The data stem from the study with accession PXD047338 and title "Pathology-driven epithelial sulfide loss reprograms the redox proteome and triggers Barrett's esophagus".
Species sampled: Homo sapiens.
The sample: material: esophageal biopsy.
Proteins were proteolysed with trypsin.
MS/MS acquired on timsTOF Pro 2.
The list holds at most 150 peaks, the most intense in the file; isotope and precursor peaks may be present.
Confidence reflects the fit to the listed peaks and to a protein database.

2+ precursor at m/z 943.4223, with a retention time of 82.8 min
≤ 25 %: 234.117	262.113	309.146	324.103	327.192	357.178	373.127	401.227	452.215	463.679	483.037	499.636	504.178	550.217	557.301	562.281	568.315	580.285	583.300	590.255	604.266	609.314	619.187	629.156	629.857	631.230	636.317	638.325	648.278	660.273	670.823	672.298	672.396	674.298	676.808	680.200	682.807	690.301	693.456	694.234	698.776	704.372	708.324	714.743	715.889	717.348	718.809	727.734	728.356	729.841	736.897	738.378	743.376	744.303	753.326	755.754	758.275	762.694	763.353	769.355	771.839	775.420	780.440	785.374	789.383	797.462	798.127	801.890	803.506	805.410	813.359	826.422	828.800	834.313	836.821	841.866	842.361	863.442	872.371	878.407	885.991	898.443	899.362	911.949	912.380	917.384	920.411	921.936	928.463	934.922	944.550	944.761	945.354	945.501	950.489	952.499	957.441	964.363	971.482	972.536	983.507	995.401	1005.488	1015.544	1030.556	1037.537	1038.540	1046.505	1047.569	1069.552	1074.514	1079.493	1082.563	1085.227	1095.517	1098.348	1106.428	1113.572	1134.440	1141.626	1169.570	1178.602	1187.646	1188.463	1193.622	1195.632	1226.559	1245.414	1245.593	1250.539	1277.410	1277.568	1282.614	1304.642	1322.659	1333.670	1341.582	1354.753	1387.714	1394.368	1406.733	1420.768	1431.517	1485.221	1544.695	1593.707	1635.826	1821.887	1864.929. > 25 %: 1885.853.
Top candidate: WPDFNQEAYVGGTM[+15.9949]VR
Estimated probability: 90%
Formula: C84H120N22O26S
Calculated monoisotopic mass: 1884.8465 Da
Mass error: -8.7 ppm
Share of listed intensity explained: 36%
Cleavages seen: 5 of 15
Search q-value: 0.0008
Species: Homo sapiens
Measured neutral mass: 1884.830 Da
Order not fixed by the main ion series: W1-F4, Q6-E7, Y9-V10, G11-R16
Explained peaks:
m/z 636.317: y6+
m/z 898.443: y8+
m/z 1226.559: y11+
m/z 670.823: y12++
m/z 660.273: b5+
m/z 917.384: b7+
m/z 1250.539: b10+
m/z 841.866: y15-NH3++
m/z 899.362: b7-H2O+
m/z 1134.440: b9-NH3+
m/z 934.922: prec-NH3++
m/z 1885.853: prec+